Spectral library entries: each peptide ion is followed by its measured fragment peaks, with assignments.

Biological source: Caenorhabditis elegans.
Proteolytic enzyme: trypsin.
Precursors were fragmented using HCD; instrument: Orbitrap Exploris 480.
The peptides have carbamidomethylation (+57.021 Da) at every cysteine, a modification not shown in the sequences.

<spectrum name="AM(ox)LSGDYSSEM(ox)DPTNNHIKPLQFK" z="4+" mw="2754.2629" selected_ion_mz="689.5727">
<mz>120.080 127.086 129.102 136.075 138.054 147.112 155.081 169.132 199.071 201.123 202.052 217.081 219.078 251.102 260.085 263.069 277.086 294.179 332.163 373.169 374.098 395.151 412.165 419.193 422.237 479.142 479.602 520.201 527.245 545.960 566.954 591.243 604.633 619.853 632.375 638.343 657.824 670.368 671.362 672.341 677.329 680.857 709.896 710.394 718.899 734.347 754.299 760.469 767.908 776.413 805.438 817.934 818.434 823.325 849.932 905.940 910.357 914.456 925.968 949.462 957.968 958.464 975.465 1001.482</mz>
<intensity>10.4 5.1 8.4 59.1 68.8 6.2 5.3 4.7 7.8 6.8 24.1 6.5 47.4 4.8 12.2 10.3 4.7 10.4 11.6 9.3 5.3 4.9 5.3 6.0 5.7 4.6 9.2 5.1 5.2 4.9 5.1 25.6 5.4 6.2 31.5 8.5 8.4 7.8 6.2 4.8 8.0 7.4 10.1 17.6 100.0 4.9 9.8 11.6 6.0 40.2 5.2 7.1 8.5 6.1 31.8 7.1 5.1 9.1 7.4 5.1 12.5 17.3 9.8 11.3</intensity>
<ion>"F immonium" "" "y1-H2O" "Y immonium" "" "y1" "b2-CH4SO" "" "internal SE-H2O" "internal LS" "" "internal SE" "b2" "internal YS" "internal SGD" "internal M(ox)D" "internal EM(ox)" "y2" "b3" "internal LSGD" "" "" "" "b4" "y3" "internal SEM(ox)D" "y12+++" "" "b6-CH4SO" "" "y14+++" "b6" "" "y10++" "y5" "" "" "y11++" "" "" "internal PTNNHI" "" "y12-H2O++" "y12-NH3++" "y12++" "" "b7" "y6" "y13-NH3++" "y13++" "" "y14-CH4SO++" "y14-CH4SO++ isotope" "b8-H2O" "y14++" "y15-NH3++" "b9-H2O" "y15++" "y16-CH4SO++" "y16-NH3++" "y16++" "y16++ isotope" "" "y17++"</ion>
</spectrum>
ID confidence: very high, 99%

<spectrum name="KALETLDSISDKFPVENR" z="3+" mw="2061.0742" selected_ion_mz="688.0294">
<mz>120.080 129.102 155.117 173.129 175.118 183.112 185.128 187.143 200.138 201.122 209.088 226.117 243.132 244.127 288.201 289.161 307.665 313.150 313.220 330.163 331.158 381.197 424.205 445.243 510.283 517.269 546.263 597.289 603.318 614.323 646.327 656.393 682.348 710.884 715.878 724.878 752.321 760.382 761.389 771.414 783.402 810.909 841.432 847.410 858.445 865.411 866.406 866.924 875.426 875.928 889.480 908.554 931.967 953.518 967.490 971.531 1004.509 1058.568 1091.534 1173.605 1174.585 1302.686 1406.667 1981.561</mz>
<intensity>10.9 84.0 5.9 4.1 5.5 5.7 3.2 5.5 8.1 6.3 3.4 5.9 5.0 6.1 4.6 14.9 11.0 3.4 4.9 4.1 4.0 5.7 13.5 8.1 3.7 3.3 3.8 4.3 3.3 100.0 10.0 4.4 12.4 4.5 6.0 11.5 5.0 6.1 41.2 7.0 12.0 12.9 4.2 14.5 9.0 3.6 5.9 4.3 9.8 11.8 7.3 5.8 20.5 3.9 21.4 7.7 6.8 6.6 14.1 13.1 5.1 3.6 4.4 3.8</intensity>
<ion>"F immonium" "" "" "internal SI-CO" "y1" "b2-NH3" "internal AL" "" "b2" "internal SI" "" "" "internal LE" "internal DK" "" "y2" "y5++" "internal SDK-H2O" "b3" "internal TLD" "internal SDK" "y6++" "" "y7++" "" "y4" "y9++" "y5-NH3" "" "y5" "y11++" "b6" "prec-NH3+++" "" "b13-H2O++" "b13++" "" "y13++" "y6" "b7" "" "y14++" "b8-NH3" "" "b8" "" "" "y15-NH3++" "y15++" "y15++ isotope" "y7" "" "y16++" "b9-H2O" "y17++" "b9" "y8" "b10" "y9" "b11" "" "" "y12" ""</ion>
</spectrum>
ID confidence: very high, 99%

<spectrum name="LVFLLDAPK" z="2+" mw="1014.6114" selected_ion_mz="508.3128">
<mz>120.080 129.069 129.102 141.566 147.112 185.164 213.159 222.914 226.154 229.197 233.163 244.164 261.158 266.821 315.201 344.784 360.227 430.229 447.222 489.271 524.920 532.312 543.310 560.308 635.103 656.395 694.859 803.461 902.527</mz>
<intensity>17.9 3.1 3.5 2.6 5.9 100.0 34.3 2.9 5.0 2.7 13.9 37.8 12.6 2.7 14.2 2.7 7.0 9.3 5.6 4.4 2.8 4.6 23.6 3.3 3.6 19.4 2.8 86.4 9.3</intensity>
<ion>"F immonium" "" "y1-H2O" "" "y1" "a2" "b2" "" "y2-H2O" "" "internal FL-CO" "y2" "internal FL" "" "y3" "" "b3" "y4" "" "internal FLLD" "" "" "y5" "" "" "y6" "" "y7" "y8"</ion>
</spectrum>
ID confidence: very high, 99%